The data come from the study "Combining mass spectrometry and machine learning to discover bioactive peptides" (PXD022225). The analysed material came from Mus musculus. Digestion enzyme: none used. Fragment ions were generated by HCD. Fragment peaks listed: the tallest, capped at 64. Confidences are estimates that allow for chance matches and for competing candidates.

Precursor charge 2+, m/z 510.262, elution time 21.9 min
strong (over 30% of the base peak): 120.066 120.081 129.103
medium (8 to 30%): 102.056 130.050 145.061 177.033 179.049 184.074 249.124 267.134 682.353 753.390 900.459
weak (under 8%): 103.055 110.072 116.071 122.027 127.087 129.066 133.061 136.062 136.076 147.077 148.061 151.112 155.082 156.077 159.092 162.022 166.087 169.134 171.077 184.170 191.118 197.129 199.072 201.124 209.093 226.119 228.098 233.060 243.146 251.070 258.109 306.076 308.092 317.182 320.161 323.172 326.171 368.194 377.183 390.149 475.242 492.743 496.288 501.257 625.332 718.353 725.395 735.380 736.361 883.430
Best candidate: KNGPVEGAFT (very high, 99%)
Modifications: none
Molecular formula: C45H70N12O15
Share of listed intensity explained: 62%
Bond coverage: 6 of 9
Protein match: Cathepsin B (Ctsb, P10605)
Residues: 245-254
Taxon: Mus musculus
Residues whose order the peaks leave open: K1-N2, G3-V5
Peaks accounted for:
120.081,imm F
120.066,y1
753.390,b8
267.134,y2
249.124,y2-H2O
102.056,y1-H2O
682.353,b7
900.459,b9
501.257,p-H2O++
226.119,b2-NH3
736.361,b8-NH3
377.183,y4-H2O
169.134,int. PV-CO
155.082,int. GP
735.380,b8-H2O
243.146,b2
127.087,int. GP-CO
496.288,b5
258.109,int. EGA
197.129,int. PV
625.332,b6
320.161,y3-H2O
368.194,b8-H2O++
326.171,int. PVE
129.066,int. GA
883.430,b9-NH3
725.395,a8